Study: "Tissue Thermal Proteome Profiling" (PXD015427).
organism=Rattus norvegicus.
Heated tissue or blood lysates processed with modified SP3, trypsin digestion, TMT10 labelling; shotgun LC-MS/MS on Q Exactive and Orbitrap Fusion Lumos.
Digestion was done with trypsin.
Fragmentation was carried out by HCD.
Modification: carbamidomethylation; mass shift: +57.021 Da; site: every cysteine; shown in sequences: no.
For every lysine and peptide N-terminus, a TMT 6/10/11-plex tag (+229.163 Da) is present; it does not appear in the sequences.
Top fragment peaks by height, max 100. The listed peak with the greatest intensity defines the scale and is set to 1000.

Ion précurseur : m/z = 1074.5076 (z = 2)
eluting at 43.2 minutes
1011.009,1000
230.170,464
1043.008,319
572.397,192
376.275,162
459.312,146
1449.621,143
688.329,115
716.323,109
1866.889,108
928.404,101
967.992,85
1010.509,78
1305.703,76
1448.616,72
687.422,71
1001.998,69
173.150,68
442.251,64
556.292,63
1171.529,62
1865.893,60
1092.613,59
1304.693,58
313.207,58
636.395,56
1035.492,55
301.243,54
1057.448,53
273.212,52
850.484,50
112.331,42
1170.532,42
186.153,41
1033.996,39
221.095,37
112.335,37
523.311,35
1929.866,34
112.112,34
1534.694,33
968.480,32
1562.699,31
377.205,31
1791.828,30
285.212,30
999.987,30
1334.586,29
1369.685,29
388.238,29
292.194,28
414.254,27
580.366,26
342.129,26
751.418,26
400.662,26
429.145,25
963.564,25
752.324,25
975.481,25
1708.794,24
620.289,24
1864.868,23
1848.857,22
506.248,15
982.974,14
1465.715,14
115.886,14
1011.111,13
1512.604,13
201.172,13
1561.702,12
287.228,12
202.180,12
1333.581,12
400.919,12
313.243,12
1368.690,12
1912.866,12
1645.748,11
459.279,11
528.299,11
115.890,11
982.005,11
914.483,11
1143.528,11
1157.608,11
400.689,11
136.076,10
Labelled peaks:
m/z 136.076: immonium Y
m/z 230.170: cleaved tag
m/z 376.275: y1
m/z 377.205: b1
m/z 442.251: b2-CH4SO
m/z 459.312: y2-CH4SO
m/z 506.248: b2
m/z 523.311: y2
m/z 556.292: b3-CH4SO
m/z 572.397: y3-CH4SO
m/z 620.289: b3
m/z 636.395: y3
m/z 687.422: y4-CH4SO
m/z 716.323: b4-CH4SO
m/z 751.418: y4
m/z 850.484: y5-CH4SO
m/z 914.483: y5
m/z 928.404: b6-CH4SO
m/z 963.564: y6-CH4SO
m/z 1057.448: b7-CH4SO
m/z 1092.613: y7-CH4SO
m/z 1170.532: b8-CH4SO
m/z 1304.693: y9-CH4SO
m/z 1305.703: y9-CH4SO iso1
m/z 1368.690: y9
m/z 1448.616: b10-CH4SO
m/z 1512.604: b10
m/z 1561.702: b11-CH4SO
Proposed peptide: M(+15.99)ENCPDELYDIM(+15.99)K
Est. probability: 0.90
Chemical formula: C85[13C]8H148N18[15N]2O31S3; Calculated mass: 2146.9991 Da; Error: +0.7 ppm; Explained intensity: 38%; Bond coverage: 9 of 12; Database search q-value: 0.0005; Neutral mass: 2147.001 Da; Stretches of unproven order: P5-L8